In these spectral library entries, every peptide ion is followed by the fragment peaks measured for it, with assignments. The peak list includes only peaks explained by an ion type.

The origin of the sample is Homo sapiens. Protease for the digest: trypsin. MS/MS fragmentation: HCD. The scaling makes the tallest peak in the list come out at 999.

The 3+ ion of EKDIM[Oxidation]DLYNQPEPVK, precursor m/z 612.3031
129.103 124 y1-H2O+
130.086 68 y1-NH3+
136.076 646 imm Y
147.113 196 y1+
169.134 86 internal-PV-CO
197.129 60 internal-PV
227.103 83 internal-PE
240.135 71 b2-H2O+
243.109 113 internal-NQ
263.070 62 internal-M[Oxidation]D
278.114 104 internal-YN
285.168 118 y5++
324.156 29 internal-PEP
325.225 34 y3-H2O+
340.192 66 y6-H2O++
343.234 684 y3+
355.162 66 b3-H2O+
365.658 75 b6-H2O++
373.173 28 b3+
374.663 27 b6++
376.155 75 internal-DIM[Oxidation]
406.174 60 internal-YNQ
423.223 84 internal-PEPV
454.268 81 y4-H2O+
468.248 129 b4-H2O+
472.276 32 y4+
486.257 29 b4+
491.179 30 internal-DIM[Oxidation]D
569.331 999 y5+
615.280 75 b5-H2O+
666.312 27 y11-H2O++
679.375 105 y6-H2O+
680.365 251 y6-NH3+
697.383 66 y6+
730.306 276 b6-H2O+
748.320 402 b6+
794.401 142 y7-NH3+
797.401 33 b7-CH4SO+
811.430 424 y7+
843.393 169 b7-H2O+
861.402 155 b7+
957.466 181 y8-NH3+
974.494 237 y8+
1006.448 64 b8-H2O+
1024.470 75 b8+
P(correct): 99%